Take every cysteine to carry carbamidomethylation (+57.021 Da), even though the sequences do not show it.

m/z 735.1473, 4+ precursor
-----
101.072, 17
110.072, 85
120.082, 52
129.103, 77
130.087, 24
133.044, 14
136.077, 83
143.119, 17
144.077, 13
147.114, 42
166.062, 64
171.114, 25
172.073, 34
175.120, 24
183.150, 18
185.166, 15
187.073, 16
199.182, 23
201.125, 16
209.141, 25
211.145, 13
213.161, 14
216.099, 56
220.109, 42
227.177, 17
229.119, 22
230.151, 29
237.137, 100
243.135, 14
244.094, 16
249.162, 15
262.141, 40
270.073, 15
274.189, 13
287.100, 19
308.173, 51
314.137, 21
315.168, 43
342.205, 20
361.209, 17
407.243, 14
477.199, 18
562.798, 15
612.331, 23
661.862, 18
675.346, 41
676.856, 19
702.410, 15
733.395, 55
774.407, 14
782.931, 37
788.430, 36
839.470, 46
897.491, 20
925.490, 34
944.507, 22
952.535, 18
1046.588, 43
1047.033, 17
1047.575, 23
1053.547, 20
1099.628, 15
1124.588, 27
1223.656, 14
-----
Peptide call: VHAVTKPLPTDYIACTAFLHDLLVDK, probability 90%
PTMs: only the fixed ones
Molecular formula: C135H213N33O38S
Error: +4.5 ppm
Explained intensity: 42%
Bonds covered: 10 of 25
Protein: Dck1p (DCK1, A0A1D8PH11)
Residues: 54-79
Order not fixed by the main ion series: V1-H2, T5-Y12, I13-A17, F18-L19, D21-L23
Ions assigned: immonium H (110.072), immonium F (120.082), y1-H2O (129.103), y1-NH3 (130.087), immonium C(cam) (133.044), immonium Y (136.077), y1 (147.114), a2 (209.141), b2 (237.137), y2 (262.141), b3 (308.173), internal PTD (314.137), internal DLL (342.205), y3 (361.209), b4 (407.243), internal PTDY (477.199), b12^2 (661.862), y6 (702.410), y7 (839.470), y9 (1099.628), b22-H2O^2 (1223.656)

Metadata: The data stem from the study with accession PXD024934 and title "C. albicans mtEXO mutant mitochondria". In terms of species, the sample is from Candida albicans. Sample conditions: material: isolated mitochondria; extract: FASP trypsin digest. Protease for the digest: trypsin. Which instrument and fragmentation? LTQ Orbitrap Elite and HCD.